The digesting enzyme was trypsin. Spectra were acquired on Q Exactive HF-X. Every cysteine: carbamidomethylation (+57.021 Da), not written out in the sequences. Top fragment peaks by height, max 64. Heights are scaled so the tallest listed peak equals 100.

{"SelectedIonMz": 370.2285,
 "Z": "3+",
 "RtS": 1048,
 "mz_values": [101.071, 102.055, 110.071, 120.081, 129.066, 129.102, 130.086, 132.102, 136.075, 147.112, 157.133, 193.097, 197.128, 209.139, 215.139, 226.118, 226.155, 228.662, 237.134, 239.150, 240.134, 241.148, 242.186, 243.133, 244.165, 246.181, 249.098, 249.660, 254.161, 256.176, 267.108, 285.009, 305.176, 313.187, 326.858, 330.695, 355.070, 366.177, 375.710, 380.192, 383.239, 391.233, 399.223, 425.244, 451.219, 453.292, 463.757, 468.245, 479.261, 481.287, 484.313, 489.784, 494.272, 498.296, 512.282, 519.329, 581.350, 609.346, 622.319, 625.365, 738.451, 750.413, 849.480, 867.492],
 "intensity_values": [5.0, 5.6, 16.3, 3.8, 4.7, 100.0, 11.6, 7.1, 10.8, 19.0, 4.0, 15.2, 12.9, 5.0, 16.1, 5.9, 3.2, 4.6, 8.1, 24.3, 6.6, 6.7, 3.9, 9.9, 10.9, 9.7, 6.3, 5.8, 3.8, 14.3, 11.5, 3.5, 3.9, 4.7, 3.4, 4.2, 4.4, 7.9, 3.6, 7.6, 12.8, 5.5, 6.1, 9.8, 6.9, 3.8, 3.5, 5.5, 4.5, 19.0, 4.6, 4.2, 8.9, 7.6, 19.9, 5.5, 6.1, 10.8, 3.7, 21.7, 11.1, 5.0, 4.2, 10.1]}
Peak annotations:
ion	m/z
y1 +K	147.112
y2 +V	246.181
y3 +H	383.239
y4 +E	512.282
y5 +I	625.365
y5 2+	313.187
y6 +I	738.451
y7 +E	867.492
y8 2+ +K	498.296
b2 +IK	242.186
b4 +EI	484.313
y1-H2O	129.102
y1-NH3	130.086
y4-H2O	494.272
y7-H2O	849.480
y7-H2O 2+	425.244
y8-NH3 2+	489.784
int. EHV	366.177
int. IEH	380.192
int. IEHV	479.261
imm. E	102.055
imm. H	110.071
Best match: IKEIIEHVK (confidence 0.99)
Modified residues: none | Molecular formula: C51H89N13O14 | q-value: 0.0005 | Order not fixed by the main ion series: none